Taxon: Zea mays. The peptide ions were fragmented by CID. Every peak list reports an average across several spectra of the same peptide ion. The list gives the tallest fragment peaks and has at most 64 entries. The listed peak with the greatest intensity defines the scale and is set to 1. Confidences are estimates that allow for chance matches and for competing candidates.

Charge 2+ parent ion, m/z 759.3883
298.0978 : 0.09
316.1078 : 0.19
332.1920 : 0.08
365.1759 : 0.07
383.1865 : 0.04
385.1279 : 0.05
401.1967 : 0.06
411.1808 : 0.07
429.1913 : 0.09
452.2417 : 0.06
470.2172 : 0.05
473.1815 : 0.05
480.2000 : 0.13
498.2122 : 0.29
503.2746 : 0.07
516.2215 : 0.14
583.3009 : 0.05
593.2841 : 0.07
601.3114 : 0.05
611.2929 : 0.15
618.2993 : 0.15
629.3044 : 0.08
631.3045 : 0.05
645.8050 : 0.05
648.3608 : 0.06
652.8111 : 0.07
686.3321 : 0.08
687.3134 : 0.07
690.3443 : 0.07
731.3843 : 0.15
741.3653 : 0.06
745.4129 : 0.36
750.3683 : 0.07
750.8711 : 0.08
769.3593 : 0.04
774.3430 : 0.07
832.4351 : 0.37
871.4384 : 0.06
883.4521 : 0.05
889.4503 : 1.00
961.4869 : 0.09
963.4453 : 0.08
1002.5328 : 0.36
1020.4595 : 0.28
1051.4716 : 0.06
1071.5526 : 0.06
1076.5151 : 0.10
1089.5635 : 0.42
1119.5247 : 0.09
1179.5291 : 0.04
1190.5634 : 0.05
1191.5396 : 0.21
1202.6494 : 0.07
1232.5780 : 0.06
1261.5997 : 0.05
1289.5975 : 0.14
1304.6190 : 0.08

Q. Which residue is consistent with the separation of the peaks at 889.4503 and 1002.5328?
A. Observed 113.0825, residue mass 113.0841, matched to leucine or isoleucine (L/I).

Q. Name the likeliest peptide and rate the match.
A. {"EGELSIGTIDDIQK": "near certain"}

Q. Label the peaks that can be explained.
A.
ion	m/z
y4+	503.2746
y5+	618.2993
y6+	731.3843
y7+	832.4351
y8+	889.4503
y9+	1002.5328
y10+	1089.5635
y11+	1202.6494
b3+	316.1078
b4+	429.1913
b5+	516.2215
b6+	629.3044
b7+	686.3321
y8-H2O+	871.4384
y10-H2O+	1071.5526
b3-H2O+	298.0978
b4-H2O+	411.1808
b5-H2O+	498.2122
b6-H2O+	611.2929
b8-H2O+	769.3593
a4+	401.1967
a6+	601.3114
prec-H2O++	750.3683
prec-NH3++	750.8711

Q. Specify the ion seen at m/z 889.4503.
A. For m/z 889.4503, the assignment is y8+: the last 8 residues (GTIDDIQK), charge 1+.

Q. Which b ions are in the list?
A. b3, b4, b5, b6 and b7.

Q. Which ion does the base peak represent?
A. m/z 889.4503 is labelled y8+, which refers to the last 8 residues (GTIDDIQK), charge 1+.